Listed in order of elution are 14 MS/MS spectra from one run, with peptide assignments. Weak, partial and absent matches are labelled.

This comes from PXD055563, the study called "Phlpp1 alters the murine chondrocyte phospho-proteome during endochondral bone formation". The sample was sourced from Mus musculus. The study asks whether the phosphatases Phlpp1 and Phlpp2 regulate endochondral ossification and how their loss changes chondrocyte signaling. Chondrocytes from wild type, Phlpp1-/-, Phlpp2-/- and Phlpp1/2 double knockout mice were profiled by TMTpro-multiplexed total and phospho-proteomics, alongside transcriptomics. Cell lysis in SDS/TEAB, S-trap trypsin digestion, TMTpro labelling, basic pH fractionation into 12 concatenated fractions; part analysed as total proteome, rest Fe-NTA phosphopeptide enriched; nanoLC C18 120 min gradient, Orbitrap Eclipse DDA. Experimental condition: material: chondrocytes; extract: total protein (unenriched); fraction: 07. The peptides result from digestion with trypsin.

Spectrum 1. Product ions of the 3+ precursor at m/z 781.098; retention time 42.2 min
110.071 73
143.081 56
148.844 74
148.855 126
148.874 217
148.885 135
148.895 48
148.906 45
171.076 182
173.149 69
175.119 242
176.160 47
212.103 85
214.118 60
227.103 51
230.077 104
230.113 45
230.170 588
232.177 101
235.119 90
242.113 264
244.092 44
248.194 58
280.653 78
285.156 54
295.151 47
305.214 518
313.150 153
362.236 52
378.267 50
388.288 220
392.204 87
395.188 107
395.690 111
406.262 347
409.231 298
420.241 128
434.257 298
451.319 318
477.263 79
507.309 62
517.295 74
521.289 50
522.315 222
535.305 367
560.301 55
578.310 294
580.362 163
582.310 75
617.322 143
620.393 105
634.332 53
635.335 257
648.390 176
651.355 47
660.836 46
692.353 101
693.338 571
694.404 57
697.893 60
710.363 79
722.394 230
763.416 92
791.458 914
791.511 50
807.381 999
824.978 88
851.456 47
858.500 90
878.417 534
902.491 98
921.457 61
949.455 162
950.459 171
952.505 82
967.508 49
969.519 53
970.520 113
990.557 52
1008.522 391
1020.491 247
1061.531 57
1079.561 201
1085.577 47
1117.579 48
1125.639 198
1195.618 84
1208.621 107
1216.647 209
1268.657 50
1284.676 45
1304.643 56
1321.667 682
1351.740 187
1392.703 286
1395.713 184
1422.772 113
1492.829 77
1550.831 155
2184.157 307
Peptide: [+304.2071]-ESGDK[+304.2071]PEAQK[+304.2071]PNE
Probability: 0.85
Other possibilities: [+304.2071]-ESGDK[+304.2071]PEAQPK[+304.2071]NE [0.15]
Two adjacent residues could be the other way round.
Theoretical neutral mass: 2340.2743 Da; Matched intensity: 26%; Observed mass: 2340.272 Da; Specificity: one end was not made by the enzyme
Annotation, assuming the first: 791.458: y4; 990.557: y6; 560.301: y7^2+; 1216.647: y8; 824.978: y9^2+; 434.257: b1; 521.289: b2; 578.310: b3; 693.338: b4; 1125.639: b5; 1351.740: b7; 1422.772: b8; 1550.831: b9; 244.092: y2-H2O; 902.491: y5-NH3; 406.262: a1; 858.500: internal PEAQK[+304.2071]; 305.214: intact tag

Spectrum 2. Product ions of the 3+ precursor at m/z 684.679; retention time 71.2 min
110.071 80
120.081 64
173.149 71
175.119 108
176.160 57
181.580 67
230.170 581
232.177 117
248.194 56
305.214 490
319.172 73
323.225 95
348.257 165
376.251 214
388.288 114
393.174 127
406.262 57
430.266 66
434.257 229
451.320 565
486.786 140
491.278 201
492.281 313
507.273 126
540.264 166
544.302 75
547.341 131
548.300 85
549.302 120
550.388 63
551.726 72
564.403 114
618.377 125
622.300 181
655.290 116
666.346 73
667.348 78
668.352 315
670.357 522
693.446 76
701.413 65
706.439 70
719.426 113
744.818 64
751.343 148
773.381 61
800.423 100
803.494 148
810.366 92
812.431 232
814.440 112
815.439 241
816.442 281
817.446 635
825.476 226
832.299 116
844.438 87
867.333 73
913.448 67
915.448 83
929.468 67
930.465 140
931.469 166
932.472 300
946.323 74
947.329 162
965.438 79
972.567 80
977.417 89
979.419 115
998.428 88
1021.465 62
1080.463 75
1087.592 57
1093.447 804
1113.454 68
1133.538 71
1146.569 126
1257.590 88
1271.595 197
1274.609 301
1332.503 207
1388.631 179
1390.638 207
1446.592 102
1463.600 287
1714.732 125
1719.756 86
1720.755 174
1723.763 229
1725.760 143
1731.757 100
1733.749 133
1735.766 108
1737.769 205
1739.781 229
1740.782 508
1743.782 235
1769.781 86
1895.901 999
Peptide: no reliable match
Observed mass: 2051.015 Da

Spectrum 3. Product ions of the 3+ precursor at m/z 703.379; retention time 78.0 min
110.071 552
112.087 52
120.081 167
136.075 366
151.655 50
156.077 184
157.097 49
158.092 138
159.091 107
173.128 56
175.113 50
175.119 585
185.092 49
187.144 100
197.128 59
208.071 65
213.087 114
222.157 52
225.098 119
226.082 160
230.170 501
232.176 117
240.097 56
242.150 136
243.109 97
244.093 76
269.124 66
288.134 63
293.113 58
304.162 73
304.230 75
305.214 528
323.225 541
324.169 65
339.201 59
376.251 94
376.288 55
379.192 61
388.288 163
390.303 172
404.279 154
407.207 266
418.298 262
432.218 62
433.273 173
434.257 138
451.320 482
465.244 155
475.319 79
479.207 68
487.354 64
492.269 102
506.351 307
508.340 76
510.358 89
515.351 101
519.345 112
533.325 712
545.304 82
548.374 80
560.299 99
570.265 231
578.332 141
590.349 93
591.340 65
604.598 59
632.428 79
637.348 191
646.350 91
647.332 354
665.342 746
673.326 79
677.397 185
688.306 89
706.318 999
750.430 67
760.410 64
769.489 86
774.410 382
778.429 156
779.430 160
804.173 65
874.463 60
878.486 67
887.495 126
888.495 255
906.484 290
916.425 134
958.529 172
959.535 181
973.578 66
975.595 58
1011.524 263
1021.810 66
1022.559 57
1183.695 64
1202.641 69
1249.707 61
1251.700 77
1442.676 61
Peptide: [+304.2071]-EGSSLQNQALQTLQER picked at isotope +2
Probability: 0.99
Theoretical neutral mass: 2105.1038 Da; Matched intensity: 31%; Observed mass: 2107.115 Da (M+2 peak)
Annotation: 175.119: y1; 304.162: y2; 432.218: y3; 545.304: y4; 646.350: y5; 774.410: y6; 887.495: y7; 958.529: y8; 434.257: b1; 665.342: b4; 778.429: b5; 906.484: b6; 158.092: y1-NH3; 379.192: y6-NH3^2+; 560.299: b3-H2O; 647.332: b4-H2O; 760.410: b5-H2O; 637.348: a4; 750.430: a5; 878.486: a6; 112.087: imm. R-NH3; 305.214: intact tag; 779.430: b5 M+1; 888.495: y7 M+1; 959.535: y8 M+1

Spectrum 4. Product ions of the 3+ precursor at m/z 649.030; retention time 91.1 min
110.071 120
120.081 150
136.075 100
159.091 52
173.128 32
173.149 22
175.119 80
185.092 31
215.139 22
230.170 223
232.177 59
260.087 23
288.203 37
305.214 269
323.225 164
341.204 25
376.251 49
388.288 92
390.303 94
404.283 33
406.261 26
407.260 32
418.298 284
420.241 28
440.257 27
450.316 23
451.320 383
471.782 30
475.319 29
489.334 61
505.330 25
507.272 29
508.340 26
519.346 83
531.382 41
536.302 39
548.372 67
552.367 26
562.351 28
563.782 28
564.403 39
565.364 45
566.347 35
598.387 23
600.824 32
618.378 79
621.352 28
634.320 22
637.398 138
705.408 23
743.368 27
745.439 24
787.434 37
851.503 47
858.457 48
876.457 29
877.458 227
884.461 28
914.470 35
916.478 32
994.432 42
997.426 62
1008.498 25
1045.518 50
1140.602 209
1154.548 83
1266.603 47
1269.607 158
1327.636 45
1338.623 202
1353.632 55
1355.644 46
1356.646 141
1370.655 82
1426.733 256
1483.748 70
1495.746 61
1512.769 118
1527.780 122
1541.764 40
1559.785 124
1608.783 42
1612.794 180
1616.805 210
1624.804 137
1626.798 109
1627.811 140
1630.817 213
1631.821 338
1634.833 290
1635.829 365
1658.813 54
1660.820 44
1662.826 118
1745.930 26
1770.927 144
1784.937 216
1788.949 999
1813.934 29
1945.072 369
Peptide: [+304.2071]-LTPEEEEILNK[+304.2071] with a sodium ion in place of a proton (+21.982 Da); the site is not settled
Probability: 0.40
Other possibilities: other [0.60]
Observed mass: 1944.068 Da
Annotation: 451.320: y1; 565.364: y2; 471.782: y5^2+; 536.302: y6^2+; 600.824: y7^2+; 1426.733: y9; 1527.780: y10; 418.298: b1; 519.346: b2; 745.439: b4; 1154.548: b7; 598.387: b3-H2O; 390.303: a1; 1945.072: p; 305.214: intact tag

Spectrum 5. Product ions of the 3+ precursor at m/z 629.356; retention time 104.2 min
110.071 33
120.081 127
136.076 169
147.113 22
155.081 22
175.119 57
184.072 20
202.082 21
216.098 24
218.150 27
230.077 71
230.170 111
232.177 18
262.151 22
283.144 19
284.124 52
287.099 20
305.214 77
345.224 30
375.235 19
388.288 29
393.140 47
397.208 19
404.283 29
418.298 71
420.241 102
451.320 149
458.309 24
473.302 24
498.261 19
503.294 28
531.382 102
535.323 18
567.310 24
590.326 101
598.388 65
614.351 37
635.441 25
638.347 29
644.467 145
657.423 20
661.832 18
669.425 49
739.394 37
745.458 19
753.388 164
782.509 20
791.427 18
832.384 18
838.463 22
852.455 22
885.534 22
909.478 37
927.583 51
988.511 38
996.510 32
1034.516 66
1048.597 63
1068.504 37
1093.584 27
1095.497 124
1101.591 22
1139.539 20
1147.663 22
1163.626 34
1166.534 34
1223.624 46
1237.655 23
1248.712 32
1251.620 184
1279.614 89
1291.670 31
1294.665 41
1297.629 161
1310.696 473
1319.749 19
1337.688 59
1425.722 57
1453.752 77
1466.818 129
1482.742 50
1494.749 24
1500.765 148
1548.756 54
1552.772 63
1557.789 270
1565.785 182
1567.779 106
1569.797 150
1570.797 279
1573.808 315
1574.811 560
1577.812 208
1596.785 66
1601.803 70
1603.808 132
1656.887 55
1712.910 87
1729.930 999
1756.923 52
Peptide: [+304.2071]-DFATVYVEAIK[+304.2071] + a sodium ion in place of a proton (+21.982 Da) (site open)
Probability: 0.40
Other possibilities: other [0.60]
Observed mass: 1885.046 Da
Annotation: 451.320: y1; 635.441: y3; 885.534: y5; 1048.597: y6; 1147.663: y7; 1248.712: y8; 1319.749: y9; 1466.818: y10; 420.241: b1; 567.310: b2; 638.347: b3; 739.394: b4; 838.463: b5; 1251.620: b8; 1223.624: a8; 120.081: imm. F; 136.076: imm. Y; 305.214: intact tag

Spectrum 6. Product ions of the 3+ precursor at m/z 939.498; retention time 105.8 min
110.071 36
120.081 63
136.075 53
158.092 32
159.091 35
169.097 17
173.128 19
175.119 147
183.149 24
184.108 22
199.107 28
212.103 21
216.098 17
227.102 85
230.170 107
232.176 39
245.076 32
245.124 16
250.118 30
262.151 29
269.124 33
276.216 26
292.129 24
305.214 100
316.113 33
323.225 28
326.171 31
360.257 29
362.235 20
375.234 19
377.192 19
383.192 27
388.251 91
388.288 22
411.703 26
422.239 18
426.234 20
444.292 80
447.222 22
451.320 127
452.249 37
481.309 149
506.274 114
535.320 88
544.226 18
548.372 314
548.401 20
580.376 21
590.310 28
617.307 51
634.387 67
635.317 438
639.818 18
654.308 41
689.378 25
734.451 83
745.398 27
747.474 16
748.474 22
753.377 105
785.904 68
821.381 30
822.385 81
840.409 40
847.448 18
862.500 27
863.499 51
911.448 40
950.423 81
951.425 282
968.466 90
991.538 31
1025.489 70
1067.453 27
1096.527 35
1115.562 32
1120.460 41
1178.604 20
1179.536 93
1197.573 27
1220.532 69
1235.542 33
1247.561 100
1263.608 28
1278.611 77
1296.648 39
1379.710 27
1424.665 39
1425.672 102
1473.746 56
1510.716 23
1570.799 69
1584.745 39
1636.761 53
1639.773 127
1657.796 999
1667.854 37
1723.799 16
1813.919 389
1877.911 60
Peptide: [+304.2071]-M[+15.9949]SDVSAGGATVFPEVGASVWPK[+304.2071]
Probability: 0.99
Theoretical neutral mass: 2815.4712 Da; Matched intensity: 19%; Observed mass: 2815.472 Da; Specificity: one end was not made by the enzyme
Annotation: 451.320: y1; 548.372: y2; 734.451: y3; 452.249: b1; 654.308: b3; 753.377: b4; 840.409: b5; 911.448: b6; 968.466: b7; 1025.489: b8; 1096.527: b9; 1197.573: b10; 1296.648: b11; 590.310: b3-CH4SO; 689.378: b4-CH4SO; 847.448: b6-CH4SO; 1379.710: b12-CH4SO; 120.081: imm. F; 159.091: imm. W; 305.214: intact tag

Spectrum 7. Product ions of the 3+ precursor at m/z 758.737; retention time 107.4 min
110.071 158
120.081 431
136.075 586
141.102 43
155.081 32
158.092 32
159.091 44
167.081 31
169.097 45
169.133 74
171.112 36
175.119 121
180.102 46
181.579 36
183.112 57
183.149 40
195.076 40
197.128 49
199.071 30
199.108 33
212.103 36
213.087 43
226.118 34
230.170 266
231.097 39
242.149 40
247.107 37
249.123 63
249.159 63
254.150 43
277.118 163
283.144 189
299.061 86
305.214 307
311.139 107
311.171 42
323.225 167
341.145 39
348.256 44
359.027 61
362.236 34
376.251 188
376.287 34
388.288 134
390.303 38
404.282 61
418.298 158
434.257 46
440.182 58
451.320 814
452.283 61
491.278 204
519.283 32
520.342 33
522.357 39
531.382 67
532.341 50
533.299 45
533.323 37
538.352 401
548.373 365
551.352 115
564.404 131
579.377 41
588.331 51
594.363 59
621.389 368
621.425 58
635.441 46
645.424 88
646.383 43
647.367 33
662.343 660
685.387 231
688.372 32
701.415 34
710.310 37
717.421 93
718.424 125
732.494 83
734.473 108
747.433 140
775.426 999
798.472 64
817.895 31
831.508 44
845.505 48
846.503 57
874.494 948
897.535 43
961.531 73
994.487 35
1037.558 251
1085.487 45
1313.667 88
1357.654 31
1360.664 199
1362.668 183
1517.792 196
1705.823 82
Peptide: [+304.2071]-AN[+0.9840]GNLVYFEYIM[+15.9949]SK[+304.2071]
Probability: 0.98
Theoretical neutral mass: 2273.1899 Da; Matched intensity: 60%; Observed mass: 2273.189 Da
Annotation: 451.320: y1; 538.352: y2; 685.387: y3; 798.472: y4; 961.531: y5; 376.251: b1; 491.278: b2; 662.343: b4; 775.426: b5; 874.494: b6; 1037.558: b7; 1313.667: b9; 520.342: y2-H2O; 621.389: y3-CH4SO; 734.473: y4-CH4SO; 897.535: y5-CH4SO; 348.256: a1; 747.433: a5; 846.503: a6; 249.123: internal FE-CO; 277.118: internal FE; 283.144: internal YF-CO; 311.139: internal YF; 440.182: internal YFE; 120.081: imm. F; 136.075: imm. Y; 305.214: intact tag

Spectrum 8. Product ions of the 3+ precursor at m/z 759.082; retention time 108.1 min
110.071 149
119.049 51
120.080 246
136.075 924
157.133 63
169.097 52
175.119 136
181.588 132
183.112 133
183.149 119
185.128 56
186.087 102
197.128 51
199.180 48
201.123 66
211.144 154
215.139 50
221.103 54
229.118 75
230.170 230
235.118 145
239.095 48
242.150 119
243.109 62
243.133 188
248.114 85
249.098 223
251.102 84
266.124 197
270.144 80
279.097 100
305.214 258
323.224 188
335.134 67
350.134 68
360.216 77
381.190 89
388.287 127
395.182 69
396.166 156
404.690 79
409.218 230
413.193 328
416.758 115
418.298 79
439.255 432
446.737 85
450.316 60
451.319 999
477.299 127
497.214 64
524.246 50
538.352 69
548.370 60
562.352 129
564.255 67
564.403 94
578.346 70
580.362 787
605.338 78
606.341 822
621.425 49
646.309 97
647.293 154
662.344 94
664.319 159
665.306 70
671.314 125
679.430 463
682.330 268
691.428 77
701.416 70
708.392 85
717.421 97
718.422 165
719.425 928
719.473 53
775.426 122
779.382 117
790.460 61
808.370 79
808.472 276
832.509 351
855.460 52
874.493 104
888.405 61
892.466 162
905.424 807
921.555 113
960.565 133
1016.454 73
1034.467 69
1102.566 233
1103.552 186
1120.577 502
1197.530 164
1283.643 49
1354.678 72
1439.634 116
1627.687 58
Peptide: QHFPATPLLDYALEVEK[+304.2071]
Probability: 0.99
Theoretical neutral mass: 2274.2221 Da; Matched intensity: 54%; Observed mass: 2274.224 Da
Annotation: 451.319: y1; 580.362: y2; 679.430: y3; 808.472: y4; 921.555: y5; 266.124: b2; 413.193: b3; 682.330: b6; 779.382: b7; 892.466: b8; 446.737: b8^2+; 1120.577: b10; 1283.643: b11; 1354.678: b12; 562.352: y2-H2O; 790.460: y4-H2O; 874.493: y13-H2O^2+; 248.114: b2-H2O; 249.098: b2-NH3; 395.182: b3-H2O; 396.166: b3-NH3; 564.255: b5-NH3; 664.319: b6-H2O; 665.306: b6-NH3; 381.190: b7-H2O^2+; 1102.566: b10-H2O; 1103.552: b10-NH3; 157.133: internal AL-CO; 169.097: internal PA; 183.149: internal PL-CO; 185.128: internal AL; 201.123: internal LD-CO; 211.144: internal PL; 215.139: internal LE-CO; 229.118: internal LD; 243.133: internal LE; 251.102: internal DY-CO; 270.144: internal PAT; 279.097: internal DY; 350.134: internal DYA; 439.255: internal PLLD; 110.071: imm. H; 120.080: imm. F; 136.075: imm. Y; 305.214: intact tag

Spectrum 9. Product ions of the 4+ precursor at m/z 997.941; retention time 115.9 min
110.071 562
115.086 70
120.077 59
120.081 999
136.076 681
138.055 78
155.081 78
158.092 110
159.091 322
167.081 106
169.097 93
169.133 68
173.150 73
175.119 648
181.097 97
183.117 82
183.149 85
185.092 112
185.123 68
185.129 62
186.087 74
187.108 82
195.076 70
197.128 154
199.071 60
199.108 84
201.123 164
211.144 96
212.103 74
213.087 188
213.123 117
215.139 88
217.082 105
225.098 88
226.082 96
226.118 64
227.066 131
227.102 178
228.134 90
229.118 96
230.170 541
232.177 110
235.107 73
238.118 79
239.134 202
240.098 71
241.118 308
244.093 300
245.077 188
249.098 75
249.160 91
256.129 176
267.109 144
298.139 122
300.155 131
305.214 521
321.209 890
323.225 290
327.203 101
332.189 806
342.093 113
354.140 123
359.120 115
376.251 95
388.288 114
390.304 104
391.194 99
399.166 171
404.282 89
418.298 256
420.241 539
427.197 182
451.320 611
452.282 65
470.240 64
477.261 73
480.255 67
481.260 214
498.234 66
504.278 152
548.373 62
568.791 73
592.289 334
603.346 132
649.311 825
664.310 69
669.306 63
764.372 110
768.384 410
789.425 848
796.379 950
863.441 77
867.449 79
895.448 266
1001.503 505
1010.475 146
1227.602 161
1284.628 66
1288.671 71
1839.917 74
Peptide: [+304.2071]-N[+0.9840]GDGFVDQDEYIADMFSHEDNGPEPDWVLSER
Probability: 0.90
Theoretical neutral mass: 3987.7342 Da; Matched intensity: 59%; Observed mass: 3987.735 Da
Annotation: 175.119: y1; 391.194: y3; 504.278: y4; 603.346: y5; 789.425: y6; 1001.503: y8; 1227.602: y10; 1284.628: y11; 420.241: b1; 477.261: b2; 592.289: b3; 649.311: b4; 796.379: b5; 895.448: b6; 1010.475: b7; 158.092: y1-NH3; 768.384: a5; 867.449: a6; 155.081: internal GP; 185.092: internal PD-CO; 185.129: internal IA; 199.071: internal SE-H2O; 199.108: internal PE-CO; 201.123: internal LS; 213.087: internal PD; 217.082: internal SE; 225.098: internal SH; 227.066: internal DE-H2O; 227.102: internal PE; 235.107: internal FS; 244.093: internal DQ; 245.077: internal DE; 249.098: internal HE-H2O; 267.109: internal HE; 300.155: internal IAD; 354.140: internal SHE; 359.120: internal DQD; 399.166: internal PDW; 498.234: internal PDWV; 110.071: imm. H; 120.081: imm. F; 136.076: imm. Y; 159.091: imm. W; 305.214: intact tag

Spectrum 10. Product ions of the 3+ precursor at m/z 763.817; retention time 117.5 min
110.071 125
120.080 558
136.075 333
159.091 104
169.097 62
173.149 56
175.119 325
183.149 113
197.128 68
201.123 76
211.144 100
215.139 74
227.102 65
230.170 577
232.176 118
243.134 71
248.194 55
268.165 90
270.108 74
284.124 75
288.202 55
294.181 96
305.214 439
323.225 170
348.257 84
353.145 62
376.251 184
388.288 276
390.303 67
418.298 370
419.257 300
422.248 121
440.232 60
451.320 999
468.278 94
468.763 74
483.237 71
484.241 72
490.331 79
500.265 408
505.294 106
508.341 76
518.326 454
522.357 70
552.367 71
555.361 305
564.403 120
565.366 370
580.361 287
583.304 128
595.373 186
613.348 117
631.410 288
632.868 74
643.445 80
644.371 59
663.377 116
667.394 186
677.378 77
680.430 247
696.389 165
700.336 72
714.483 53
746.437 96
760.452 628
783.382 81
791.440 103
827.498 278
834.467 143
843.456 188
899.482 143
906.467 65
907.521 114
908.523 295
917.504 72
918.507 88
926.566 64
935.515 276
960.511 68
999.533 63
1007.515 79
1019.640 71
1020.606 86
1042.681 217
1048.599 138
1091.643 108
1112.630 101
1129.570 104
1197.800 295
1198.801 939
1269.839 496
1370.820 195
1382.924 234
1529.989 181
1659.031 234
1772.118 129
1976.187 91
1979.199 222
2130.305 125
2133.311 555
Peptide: [+304.2071]-NVIEFLAPLK[+304.2071]PVAIR picked at isotope +1
Probability: 0.99
Theoretical neutral mass: 2287.4277 Da; Matched intensity: 29%; Observed mass: 2288.429 Da (M+1 peak)
Annotation: 175.119: y1; 288.202: y2; 555.361: y5; 1197.800: y8; 419.257: b1; 518.326: b2; 631.410: b3; 760.452: b4; 907.521: b5; 1020.606: b6; 1091.643: b7; 490.331: a2; 120.080: imm. F; 305.214: intact tag; 908.523: b5 M+1; 1198.801: y8 M+1

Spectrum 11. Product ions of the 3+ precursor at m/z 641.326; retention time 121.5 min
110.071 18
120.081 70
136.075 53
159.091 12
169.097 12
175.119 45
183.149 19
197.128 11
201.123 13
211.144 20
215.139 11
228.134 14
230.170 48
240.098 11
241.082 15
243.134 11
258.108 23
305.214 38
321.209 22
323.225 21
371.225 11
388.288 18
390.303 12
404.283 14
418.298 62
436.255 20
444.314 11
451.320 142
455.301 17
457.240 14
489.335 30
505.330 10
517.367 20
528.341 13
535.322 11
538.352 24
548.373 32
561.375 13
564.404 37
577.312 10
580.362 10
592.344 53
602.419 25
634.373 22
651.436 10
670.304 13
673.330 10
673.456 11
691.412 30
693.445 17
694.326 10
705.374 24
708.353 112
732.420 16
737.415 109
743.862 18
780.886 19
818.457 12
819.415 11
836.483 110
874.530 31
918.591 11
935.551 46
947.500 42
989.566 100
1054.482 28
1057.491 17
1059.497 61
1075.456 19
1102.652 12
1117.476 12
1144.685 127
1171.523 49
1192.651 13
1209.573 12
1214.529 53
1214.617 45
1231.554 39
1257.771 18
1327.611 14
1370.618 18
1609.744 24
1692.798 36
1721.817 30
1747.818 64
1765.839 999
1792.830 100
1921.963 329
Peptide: [+304.2071]-MVGVPAAFDMMLTGR with a sodium ion in place of a proton (+21.982 Da); the site is not settled
Probability: 0.75
Other possibilities: other [0.25]
Observed mass: 1920.956 Da
Annotation: 175.119: y1; 577.312: y5; 708.353: y6; 1231.554: y11; 694.326: y13^2+; 743.862: y14^2+; 436.255: b1; 535.322: b2; 592.344: b3; 691.412: b4; 1214.617: b9; 1117.476: y10-NH3; 1214.529: y11-NH3; 1370.618: y13-NH3; 1921.963: p; 120.081: imm. F; 305.214: intact tag

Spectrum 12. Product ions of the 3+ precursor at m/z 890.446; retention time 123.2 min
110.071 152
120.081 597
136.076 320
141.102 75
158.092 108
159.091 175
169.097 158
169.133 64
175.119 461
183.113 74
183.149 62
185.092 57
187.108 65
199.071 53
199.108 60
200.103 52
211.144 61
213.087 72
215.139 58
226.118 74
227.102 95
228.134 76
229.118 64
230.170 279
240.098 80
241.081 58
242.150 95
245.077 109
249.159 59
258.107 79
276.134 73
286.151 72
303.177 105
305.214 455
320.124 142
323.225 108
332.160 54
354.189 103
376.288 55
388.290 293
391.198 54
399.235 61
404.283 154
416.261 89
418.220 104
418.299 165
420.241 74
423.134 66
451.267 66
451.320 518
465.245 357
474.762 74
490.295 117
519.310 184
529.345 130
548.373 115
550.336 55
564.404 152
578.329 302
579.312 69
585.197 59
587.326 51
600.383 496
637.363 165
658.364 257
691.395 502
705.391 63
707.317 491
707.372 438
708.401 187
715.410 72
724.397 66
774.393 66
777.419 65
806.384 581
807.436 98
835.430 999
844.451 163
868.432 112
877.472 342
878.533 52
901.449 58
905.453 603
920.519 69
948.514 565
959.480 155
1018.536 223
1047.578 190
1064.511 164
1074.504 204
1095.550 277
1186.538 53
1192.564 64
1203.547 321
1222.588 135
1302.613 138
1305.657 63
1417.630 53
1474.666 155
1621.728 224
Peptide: [+304.2071]-C[+57.0215]LEQLVFGDVEDDEDALLQR picked at isotope +1
Probability: 0.99
Theoretical neutral mass: 2667.3023 Da; Matched intensity: 42%; Observed mass: 2668.316 Da (M+1 peak)
Annotation: 175.119: y1; 303.177: y2; 416.261: y3; 529.345: y4; 600.383: y5; 715.410: y6; 844.451: y7; 959.480: y8; 1074.504: y9; 1203.547: y10; 1302.613: y11; 1474.666: y13; 1621.728: y14; 465.245: b1; 578.329: b2; 707.372: b3; 835.430: b4; 948.514: b5; 1047.578: b6; 158.092: y1-NH3; 286.151: y2-NH3; 399.235: y3-NH3; 550.336: a2; 807.436: a4; 920.519: a5; 320.124: internal FGD; 120.081: imm. F; 305.214: intact tag

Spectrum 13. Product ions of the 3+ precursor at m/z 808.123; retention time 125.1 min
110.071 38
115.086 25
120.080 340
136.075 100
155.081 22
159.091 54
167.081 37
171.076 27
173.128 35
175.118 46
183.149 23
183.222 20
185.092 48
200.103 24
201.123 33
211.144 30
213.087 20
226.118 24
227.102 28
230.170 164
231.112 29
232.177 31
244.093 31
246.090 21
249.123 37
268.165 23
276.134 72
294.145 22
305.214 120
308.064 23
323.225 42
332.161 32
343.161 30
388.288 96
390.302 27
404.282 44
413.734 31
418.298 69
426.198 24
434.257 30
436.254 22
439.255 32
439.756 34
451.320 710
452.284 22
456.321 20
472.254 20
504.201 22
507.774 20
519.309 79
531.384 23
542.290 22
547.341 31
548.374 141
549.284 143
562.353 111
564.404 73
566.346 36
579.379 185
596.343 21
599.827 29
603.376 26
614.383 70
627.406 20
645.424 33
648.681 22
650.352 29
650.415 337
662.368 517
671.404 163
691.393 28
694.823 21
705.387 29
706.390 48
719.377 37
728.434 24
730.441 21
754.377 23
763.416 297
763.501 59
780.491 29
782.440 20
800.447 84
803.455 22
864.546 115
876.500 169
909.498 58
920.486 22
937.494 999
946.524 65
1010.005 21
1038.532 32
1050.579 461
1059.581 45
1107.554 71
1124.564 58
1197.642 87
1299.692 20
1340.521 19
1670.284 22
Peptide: [+304.2071]-EDLFQIFTTSATLAQK[+304.2071] picked at isotope +1
Probability: 0.99
Theoretical neutral mass: 2420.3448 Da; Matched intensity: 55%; Observed mass: 2421.347 Da (M+1 peak)
Annotation: 451.320: y1; 579.379: y2; 650.415: y3; 763.501: y4; 864.546: y5; 434.257: b1; 549.284: b2; 662.368: b3; 937.494: b5; 1050.579: b6; 1197.642: b7; 562.353: y2-NH3; 909.498: a5; 200.103: internal AQ; 231.112: internal FT-H2O; 249.123: internal FT; 276.134: internal FQ; 120.080: imm. F; 305.214: intact tag

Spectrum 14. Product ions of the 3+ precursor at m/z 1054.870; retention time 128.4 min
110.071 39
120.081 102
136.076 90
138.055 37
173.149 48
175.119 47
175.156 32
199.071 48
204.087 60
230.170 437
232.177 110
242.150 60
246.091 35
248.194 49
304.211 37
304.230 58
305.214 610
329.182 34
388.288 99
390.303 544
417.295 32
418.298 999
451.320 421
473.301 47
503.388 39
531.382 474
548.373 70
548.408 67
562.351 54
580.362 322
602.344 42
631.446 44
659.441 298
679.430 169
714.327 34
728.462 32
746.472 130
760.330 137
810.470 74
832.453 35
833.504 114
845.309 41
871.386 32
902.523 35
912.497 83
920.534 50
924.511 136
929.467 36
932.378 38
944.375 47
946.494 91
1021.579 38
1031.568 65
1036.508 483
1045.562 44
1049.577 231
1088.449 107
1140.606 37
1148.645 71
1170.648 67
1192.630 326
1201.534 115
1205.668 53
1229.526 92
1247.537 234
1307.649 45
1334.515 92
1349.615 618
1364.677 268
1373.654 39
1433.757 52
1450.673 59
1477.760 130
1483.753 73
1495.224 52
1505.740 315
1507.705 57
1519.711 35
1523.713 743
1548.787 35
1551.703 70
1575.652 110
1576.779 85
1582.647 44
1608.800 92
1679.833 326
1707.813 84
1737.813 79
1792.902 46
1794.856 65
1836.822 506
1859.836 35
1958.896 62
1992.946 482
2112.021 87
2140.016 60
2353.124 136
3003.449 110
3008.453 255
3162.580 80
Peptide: [+304.2071]-ILQSSSEVGYDAMLGDFVNMVEK[+304.2071] and a sodium ion in place of a proton (+21.982 Da), position not fixed by the fragments
Probability: 0.90
Observed mass: 3161.588 Da
Annotation: 451.320: y1; 580.362: y2; 679.430: y3; 810.470: y4; 924.511: y5; 1170.648: y7; 1307.649: y8; 1364.677: y9; 1477.760: y10; 1608.800: y11; 1679.833: y12; 1794.856: y13; 418.298: b1; 531.382: b2; 659.441: b3; 746.472: b4; 833.504: b5; 920.534: b6; 1049.577: b7; 1148.645: b8; 1205.668: b9; 1483.753: b11; 1992.946: b16; 2140.016: b17; 2353.124: b19; 562.351: y2-H2O; 728.462: b4-H2O; 902.523: b6-H2O; 1031.568: b7-H2O; 390.303: a1; 503.388: a2; 631.446: a3; 1021.579: a7; 2112.021: a17; 3162.580: p; 242.150: internal LQ; 246.091: internal NM; 329.182: internal LQS; 120.081: imm. F; 136.076: imm. Y; 305.214: intact tag